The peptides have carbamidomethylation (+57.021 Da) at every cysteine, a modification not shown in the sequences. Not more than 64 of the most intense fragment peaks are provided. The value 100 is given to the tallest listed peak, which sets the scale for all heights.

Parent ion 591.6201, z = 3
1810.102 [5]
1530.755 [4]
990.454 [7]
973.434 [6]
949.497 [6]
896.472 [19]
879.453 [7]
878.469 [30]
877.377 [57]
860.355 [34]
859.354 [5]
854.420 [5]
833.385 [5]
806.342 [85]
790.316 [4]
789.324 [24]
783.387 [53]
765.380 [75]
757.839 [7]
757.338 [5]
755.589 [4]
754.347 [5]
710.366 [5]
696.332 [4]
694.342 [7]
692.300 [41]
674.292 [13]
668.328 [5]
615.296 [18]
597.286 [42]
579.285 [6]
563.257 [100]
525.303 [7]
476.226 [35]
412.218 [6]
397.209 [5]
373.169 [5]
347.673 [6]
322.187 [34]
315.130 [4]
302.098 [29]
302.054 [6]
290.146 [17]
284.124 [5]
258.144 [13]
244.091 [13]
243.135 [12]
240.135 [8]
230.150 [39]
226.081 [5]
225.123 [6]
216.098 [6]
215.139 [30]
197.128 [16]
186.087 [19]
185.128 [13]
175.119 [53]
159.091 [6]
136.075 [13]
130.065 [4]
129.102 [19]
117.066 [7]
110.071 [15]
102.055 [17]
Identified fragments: 102.06 -> a1+, 159.09 -> immonium W, 175.12 -> y1+, 185.13 -> internal AL, 186.09 -> internal AN, 215.14 -> a2+, 216.10 -> internal NE-CO, 225.12 -> b2-H2O+, 226.08 -> internal NE-H2O, 230.15 -> internal EK-CO, 240.14 -> internal EK-H2O, 243.14 -> b2+, 244.09 -> internal NE, 258.14 -> internal EK, 284.12 -> internal DPA, 290.15 -> y2+, 315.13 -> internal ANE, 347.67 -> b6-H2O++, 373.17 -> internal EKD, 397.21 -> internal DPAL, 412.22 -> internal KDPA, 476.23 -> y3+, 563.26 -> y4+, 597.29 -> b5-H2O+, 615.30 -> b5+, 674.29 -> y5-H2O+, 692.30 -> y5+, 694.34 -> b6-H2O+, 765.38 -> b7-H2O+, 783.39 -> b7+, 789.32 -> y6-NH3+, 806.34 -> y6+, 860.36 -> y7-NH3+, 877.38 -> y7+, 878.47 -> b8-H2O+, 879.45 -> b8-NH3+, 896.47 -> b8+, 949.50 -> b9-H2O+, 973.43 -> y8-NH3+
Call: ELEKDPALANESWDR
Estimated confidence: firm, 99%
Modified residues: none
Calculated monoisotopic mass: 1771.8377 Da
Mass error: +0.4 ppm
Intensity explained: 81%
Cleavages seen: 10 of 14
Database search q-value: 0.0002
Order not fixed by the main ion series: E1-L2, E3-D5, P6-A7

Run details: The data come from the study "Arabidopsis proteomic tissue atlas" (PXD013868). Sample species: Arabidopsis thaliana. Proteolytic enzyme: trypsin. Data were collected with HCD fragmentation on Q Exactive HF.